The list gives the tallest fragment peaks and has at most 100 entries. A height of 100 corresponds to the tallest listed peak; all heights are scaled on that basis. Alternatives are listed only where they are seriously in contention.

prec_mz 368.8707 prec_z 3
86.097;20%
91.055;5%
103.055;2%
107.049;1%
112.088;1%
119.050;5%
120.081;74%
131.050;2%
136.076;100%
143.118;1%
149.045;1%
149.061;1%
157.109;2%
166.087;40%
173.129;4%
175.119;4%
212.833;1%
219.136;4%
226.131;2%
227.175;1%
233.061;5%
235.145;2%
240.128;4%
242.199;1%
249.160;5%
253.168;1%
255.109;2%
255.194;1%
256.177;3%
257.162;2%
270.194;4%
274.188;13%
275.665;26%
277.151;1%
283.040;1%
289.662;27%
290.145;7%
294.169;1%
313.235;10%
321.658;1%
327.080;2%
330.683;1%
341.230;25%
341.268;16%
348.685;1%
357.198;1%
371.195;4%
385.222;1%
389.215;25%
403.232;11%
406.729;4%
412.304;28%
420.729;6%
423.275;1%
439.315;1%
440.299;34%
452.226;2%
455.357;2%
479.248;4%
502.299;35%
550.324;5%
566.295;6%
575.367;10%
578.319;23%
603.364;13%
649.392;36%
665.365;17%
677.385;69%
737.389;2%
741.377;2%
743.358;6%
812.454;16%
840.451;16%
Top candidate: HRGQVVYVF
Conf.: very high, 99%
Modified residues: none
Monoisotopic mass: 1103.5876 Da
Matched intensity: 52%
Taxon: Homo sapiens
Observed mass: 1103.590 Da
Order not shown by the fragments: H1-R2, G3-Q4
Assigned peaks: y1 at 166.087 | b2 at 294.169 | b4 at 479.248 | b4(2+) at 240.128 | b5 at 578.319 | b5(2+) at 289.662 | b6 at 677.385 | b7 at 840.451 | b7(2+) at 420.729 | y6-17 at 737.389 | b6-17(2+) at 330.683 | a5 at 550.324 | a6 at 649.392 | a7 at 812.454 | imm. R-17 at 112.088 | imm. F at 120.081 | imm. Y at 136.076
Probable co-eluting peptide: RLAVYIDRV (3+, m/z 368.89): b2 at 270.194 | y2 at 274.188 | b3 at 341.230 | y3 at 389.215 | b4 at 440.299 | y4 at 502.299 | b5 at 603.364 | y5 at 665.365

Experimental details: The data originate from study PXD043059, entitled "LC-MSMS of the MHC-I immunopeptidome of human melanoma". The sample material stems from Homo sapiens. The sample: extract: MHC class I immunoprecipitated peptides. No protease digestion was performed before the peptides were measured. Acquisition instrument: orbitrap.